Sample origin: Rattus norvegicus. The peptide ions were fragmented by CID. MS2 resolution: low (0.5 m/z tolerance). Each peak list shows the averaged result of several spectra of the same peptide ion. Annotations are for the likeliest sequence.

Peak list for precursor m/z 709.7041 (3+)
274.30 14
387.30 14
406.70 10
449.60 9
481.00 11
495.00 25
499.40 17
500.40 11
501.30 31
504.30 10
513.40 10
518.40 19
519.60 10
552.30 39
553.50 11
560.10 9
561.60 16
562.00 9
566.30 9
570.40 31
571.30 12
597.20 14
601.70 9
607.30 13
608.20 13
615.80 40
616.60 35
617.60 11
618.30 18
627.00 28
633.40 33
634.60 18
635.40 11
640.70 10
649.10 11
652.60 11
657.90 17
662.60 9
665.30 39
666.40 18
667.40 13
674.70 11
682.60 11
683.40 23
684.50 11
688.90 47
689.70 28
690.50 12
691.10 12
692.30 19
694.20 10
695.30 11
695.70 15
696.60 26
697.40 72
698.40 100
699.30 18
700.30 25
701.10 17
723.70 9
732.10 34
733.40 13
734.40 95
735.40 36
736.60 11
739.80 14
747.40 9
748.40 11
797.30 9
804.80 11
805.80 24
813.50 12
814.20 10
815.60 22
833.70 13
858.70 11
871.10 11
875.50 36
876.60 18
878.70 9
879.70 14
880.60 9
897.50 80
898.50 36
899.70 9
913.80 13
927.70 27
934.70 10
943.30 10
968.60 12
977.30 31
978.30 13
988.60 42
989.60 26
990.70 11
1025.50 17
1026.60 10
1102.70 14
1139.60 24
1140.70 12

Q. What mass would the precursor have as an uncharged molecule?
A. The expression (m/z − 1.00728) × 3 evaluates to 2126.090 Da.

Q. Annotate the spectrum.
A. y2 = 274.30, y3 = 387.30, y5 = 633.40, y6 = 734.40, y7 = 897.50, y8 = 1025.50, y8 2+ = 513.40, y9 = 1139.60, y9 2+ = 570.40, y10 2+ = 627.00, y11 2+ = 683.40, y12 2+ = 732.10, b5 = 665.30, b7 = 875.50, b8 = 988.60, b8 2+ = 495.00, b9 = 1102.70, b9 2+ = 552.30, b10 2+ = 615.80, b11 2+ = 697.40, b14 2+ = 871.10, b15 2+ = 927.70, b16 2+ = 977.30, b4-NH3 or y4-NH3 = 501.30, y4 or b4 = 518.40, y5 isotope = 634.60, b5 isotope = 666.40, y6 isotope = 735.40, b7 isotope = 876.60, y7 isotope = 898.50, b8 isotope = 989.60, y8 isotope = 1026.60, y9 isotope = 1140.70

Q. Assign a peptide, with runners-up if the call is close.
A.
  LKEM(ox)FPIINQYTDMLVR | very high, 99%

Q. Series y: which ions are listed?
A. y2, y3, y5, y6, y7, y8, y9, y10, y11 and y12.

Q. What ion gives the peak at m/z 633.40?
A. m/z 633.40 is assigned as y5, that is, the last 5 residues (DMLVR), charge 1+.

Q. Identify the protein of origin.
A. Cytochrome P450 3A9 (Cyp3a9, P51538), residues 142 to 158.